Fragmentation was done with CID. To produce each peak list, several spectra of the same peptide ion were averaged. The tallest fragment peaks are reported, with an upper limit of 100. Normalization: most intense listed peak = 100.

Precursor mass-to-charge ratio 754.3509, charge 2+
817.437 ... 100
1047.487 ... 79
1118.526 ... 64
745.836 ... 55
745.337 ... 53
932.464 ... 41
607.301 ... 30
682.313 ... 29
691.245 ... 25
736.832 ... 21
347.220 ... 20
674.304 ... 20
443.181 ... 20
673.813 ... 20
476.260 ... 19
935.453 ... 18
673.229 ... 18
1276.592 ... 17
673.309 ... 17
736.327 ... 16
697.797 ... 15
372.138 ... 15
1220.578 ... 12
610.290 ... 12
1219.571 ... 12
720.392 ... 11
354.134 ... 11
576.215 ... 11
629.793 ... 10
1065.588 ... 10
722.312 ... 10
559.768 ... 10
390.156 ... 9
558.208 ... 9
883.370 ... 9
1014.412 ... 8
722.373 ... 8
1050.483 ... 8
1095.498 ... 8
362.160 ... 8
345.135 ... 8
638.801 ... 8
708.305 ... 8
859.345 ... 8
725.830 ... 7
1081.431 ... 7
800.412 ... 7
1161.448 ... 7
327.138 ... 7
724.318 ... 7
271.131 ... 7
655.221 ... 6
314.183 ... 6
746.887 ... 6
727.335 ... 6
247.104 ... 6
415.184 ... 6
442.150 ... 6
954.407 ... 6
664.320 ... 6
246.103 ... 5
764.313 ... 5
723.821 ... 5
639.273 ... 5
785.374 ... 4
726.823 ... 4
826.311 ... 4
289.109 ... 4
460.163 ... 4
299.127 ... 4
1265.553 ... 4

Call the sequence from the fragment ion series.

Charge 2+ and m/z 754.3509 put the neutral mass of the precursor at 1506.687 Da.

y ions: C-terminus first, starting mass water plus a proton (19.018):
y 347.220: +328.202 = an open gap
y 476.260: +129.040 = E
y 607.301: +131.041 = M
y 720.392: +113.091 = L/I
y 817.437: +97.045 = P
y 932.464: +115.027 = D
y 1047.487: +115.023 = D
y 1118.526: +71.039 = A
y 1219.571: +101.045 = T
y 1276.592: +57.021 = G
Step from the last y ion to MH+: 231.10 = a gap, perhaps C + K

b series (read from the N-terminus; start 1.007, a proton):
b 289.109: +288.102 = an open gap
b 390.156: +101.047 = T
b 576.215: +186.059 = a gap, perhaps A + D, or E + G
b 691.245: +115.030 = D
b 1161.448: +470.203 = an open gap
Delta mass, final b ion to full peptide (MH+ minus water): 328.24 = an open gap

Putting the steps together: [231.10]GTADDPLME[328.202]. This is not a full sequence. L stands for leucine or isoleucine, which have the same mass.

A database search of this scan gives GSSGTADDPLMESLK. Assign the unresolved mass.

231.10 Da is GSS, whose residues add up to 231.086.
328.202 Da is SLK, whose residues add up to 328.211.
Total: 1506.687 Da calculated, 1506.687 Da from the precursor.

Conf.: very strong, 99%
Peak labels: int. SGT = 246.10, b4+ = 289.11, int. GTAD = 345.14, y3+ = 347.22, a5+ = 362.16, b5-H2O+ = 372.14, b5+ = 390.16, b6-H2O+ = 443.18, y4+ = 476.26, b7-H2O+ = 558.21, y10++ = 559.77, b7+ = 576.22, y5+ = 607.30, y11++ = 610.29, y12-H2O++ = 629.79, y12++ = 638.80, b8-H2O+ = 673.23, y13-H2O++ = 673.31, y13-NH3++ = 673.81, y13-NH3++ iso1 = 674.30, y13++ = 682.31, b8+ = 691.25, y6+ = 720.39, y14++ = 725.83, precursor-H2O++ = 745.34, precursor-NH3++ = 745.84, y7-NH3+ = 800.41, y7+ = 817.44, b10-H2O+ = 883.37, y8+ = 932.46, b11-H2O+ = 1014.41, y9+ = 1047.49, y10+ = 1118.53, b12+ = 1161.45, y11+ = 1219.57, y11+ iso1 = 1220.58, y12+ = 1276.59